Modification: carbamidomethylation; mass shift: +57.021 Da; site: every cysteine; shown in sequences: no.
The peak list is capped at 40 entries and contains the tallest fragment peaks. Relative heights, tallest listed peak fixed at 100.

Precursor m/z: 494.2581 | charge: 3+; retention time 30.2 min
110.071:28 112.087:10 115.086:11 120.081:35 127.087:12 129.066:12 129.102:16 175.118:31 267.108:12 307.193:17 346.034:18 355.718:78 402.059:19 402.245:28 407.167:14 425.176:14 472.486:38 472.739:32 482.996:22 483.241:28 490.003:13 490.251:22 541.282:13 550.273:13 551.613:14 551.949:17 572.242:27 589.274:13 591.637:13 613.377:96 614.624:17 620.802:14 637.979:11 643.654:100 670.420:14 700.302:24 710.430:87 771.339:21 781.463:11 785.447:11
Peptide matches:
1) EHSAFQAPPVK(gg)R (0.99)
Theoretical neutral mass: 1479.7583 Da | Precursor mass error: -3.9 ppm | Explained intensity: 49% | Cleavages seen: 7 of 11 | Measured neutral mass: 1479.752 Da | Stretches of unproven order: E1-H2, S3-A4, P9-K11
Peak assignments: 110.071 immonium H, 112.087 immonium R-NH3, 120.081 immonium F, 175.118 y1, 267.108 b2, 307.193 y4²⁺, 355.718 y5²⁺, 407.167 b4-H2O, 425.176 b4, 572.242 b5, 613.377 y4, 700.302 b6, 710.430 y5, 771.339 b7, 781.463 y6

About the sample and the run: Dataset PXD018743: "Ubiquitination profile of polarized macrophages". Sample organism: Mus musculus. The sample: material: macrophages; treatment: lipopolysaccharide; extract: K-ε-GG ubiquitin remnant peptide enrichment. The digesting enzyme was trypsin. Spectra from Q Exactive, fragmentation method HCD.